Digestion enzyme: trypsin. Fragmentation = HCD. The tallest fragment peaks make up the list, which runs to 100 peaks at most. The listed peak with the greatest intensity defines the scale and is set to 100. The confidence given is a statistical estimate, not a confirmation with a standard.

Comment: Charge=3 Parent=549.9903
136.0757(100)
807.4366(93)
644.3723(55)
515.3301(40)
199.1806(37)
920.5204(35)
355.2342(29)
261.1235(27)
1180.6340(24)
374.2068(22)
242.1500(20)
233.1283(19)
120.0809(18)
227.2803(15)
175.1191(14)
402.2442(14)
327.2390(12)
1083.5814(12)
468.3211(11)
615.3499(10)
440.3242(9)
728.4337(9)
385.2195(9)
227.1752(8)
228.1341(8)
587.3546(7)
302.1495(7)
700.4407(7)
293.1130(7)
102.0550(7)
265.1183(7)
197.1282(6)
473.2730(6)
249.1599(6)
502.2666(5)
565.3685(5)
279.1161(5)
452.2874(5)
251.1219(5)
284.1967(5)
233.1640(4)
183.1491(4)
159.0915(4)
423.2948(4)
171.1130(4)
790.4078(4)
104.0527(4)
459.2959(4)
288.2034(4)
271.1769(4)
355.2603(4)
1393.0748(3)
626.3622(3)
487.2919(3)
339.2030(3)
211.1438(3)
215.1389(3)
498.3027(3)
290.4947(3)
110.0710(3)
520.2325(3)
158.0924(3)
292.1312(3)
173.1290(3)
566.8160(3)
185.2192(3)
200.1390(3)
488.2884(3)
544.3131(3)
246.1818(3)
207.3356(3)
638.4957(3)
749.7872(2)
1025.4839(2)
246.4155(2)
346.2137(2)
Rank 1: IIGALPYLYEINLR [very strong]
Modified residues: none | Formula: C79H126N18O20 | Mass error: +5.8 ppm | Bonds covered: 12 of 13 | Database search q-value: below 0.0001 | Neutral mass: 1646.949 Da
Fragment ions:
y1 +R: 175.1191
y2 +L: 288.2034
y3 +N: 402.2442
y4 +I: 515.3301
y5 +E: 644.3723
y6 +Y: 807.4366
y7 +L: 920.5204
y8 +Y: 1083.5814
y9 +P: 1180.6340
b2 +II: 227.1752
b3 +G: 284.1967
b4 +A: 355.2342
b5 +L: 468.3211
b6 +P: 565.3685
b7 +Y: 728.4337
y1-NH3: 158.0924
y2-NH3: 271.1769
y3-NH3: 385.2195
y4-NH3: 498.3027
y5-H2O: 626.3622
y6-NH3: 790.4078
a2: 199.1806
a4: 327.2390
a5: 440.3242
a7: 700.4407
prec-NH3+++: 544.3131
internal IG: 171.1130
internal LP-CO: 183.1491
internal IN-CO: 200.1390
internal LP: 211.1438
internal IN: 228.1341
internal PY-CO: 233.1283
internal IGA: 242.1500
internal PY: 261.1235
internal YE-CO: 265.1183
internal YE: 293.1130
internal GALP: 339.2030
internal LPY: 374.2068
internal LPYL: 487.2919
imm E: 102.0550
imm Y: 136.0757